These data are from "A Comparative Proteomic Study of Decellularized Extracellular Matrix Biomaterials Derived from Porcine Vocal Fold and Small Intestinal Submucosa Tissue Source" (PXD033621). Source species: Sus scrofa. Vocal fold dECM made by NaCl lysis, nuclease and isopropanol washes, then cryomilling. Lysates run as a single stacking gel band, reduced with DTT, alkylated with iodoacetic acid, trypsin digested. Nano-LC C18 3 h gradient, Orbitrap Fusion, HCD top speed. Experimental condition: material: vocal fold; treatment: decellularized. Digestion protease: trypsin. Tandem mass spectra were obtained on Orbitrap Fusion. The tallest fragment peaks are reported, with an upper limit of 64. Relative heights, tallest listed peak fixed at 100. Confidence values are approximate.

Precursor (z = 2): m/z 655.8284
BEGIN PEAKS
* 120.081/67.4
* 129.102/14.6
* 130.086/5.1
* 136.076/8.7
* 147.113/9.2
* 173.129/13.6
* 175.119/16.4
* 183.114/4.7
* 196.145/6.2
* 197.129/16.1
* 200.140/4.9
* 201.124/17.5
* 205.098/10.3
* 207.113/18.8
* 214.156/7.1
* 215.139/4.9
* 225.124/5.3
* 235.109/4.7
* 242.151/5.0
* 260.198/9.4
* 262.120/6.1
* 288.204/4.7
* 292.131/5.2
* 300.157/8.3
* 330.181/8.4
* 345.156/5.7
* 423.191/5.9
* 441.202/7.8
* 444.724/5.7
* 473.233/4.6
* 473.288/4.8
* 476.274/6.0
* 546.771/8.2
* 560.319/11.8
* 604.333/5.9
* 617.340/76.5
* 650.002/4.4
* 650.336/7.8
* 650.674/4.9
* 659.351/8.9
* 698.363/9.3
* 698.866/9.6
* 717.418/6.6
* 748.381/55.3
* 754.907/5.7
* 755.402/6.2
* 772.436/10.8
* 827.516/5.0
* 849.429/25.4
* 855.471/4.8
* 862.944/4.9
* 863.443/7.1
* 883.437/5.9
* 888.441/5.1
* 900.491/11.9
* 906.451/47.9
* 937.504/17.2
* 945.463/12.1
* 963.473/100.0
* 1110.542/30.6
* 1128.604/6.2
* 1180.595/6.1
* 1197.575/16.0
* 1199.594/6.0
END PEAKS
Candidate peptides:
1) LSFGGTMGSNALR, 99%
Chemical formula: C55H91N17O18S | Bond coverage: 11 of 12 | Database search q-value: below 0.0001 | Observed mass: 1309.642 Da
Fragment annotation: 120.081 (F immonium); 173.129 (a2); 175.119 (y1); 183.114 (b2-H2O); 201.124 (b2); 205.098 (internal FG); 207.113 (internal SF-CO); 235.109 (internal SF); 262.120 (internal FGG); 288.204 (y2); 292.131 (internal SFG); 330.181 (b3-H2O); 444.724 (y9-H2O++); 473.233 (y10-H2O++); 473.288 (y4); 546.771 (y11-H2O++); 560.319 (y5); 617.340 (y6); 748.381 (y7); 849.429 (y8); 888.441 (y9-H2O); 906.451 (y9); 945.463 (y10-H2O); 963.473 (y10); 1110.542 (y11); 1197.575 (y12)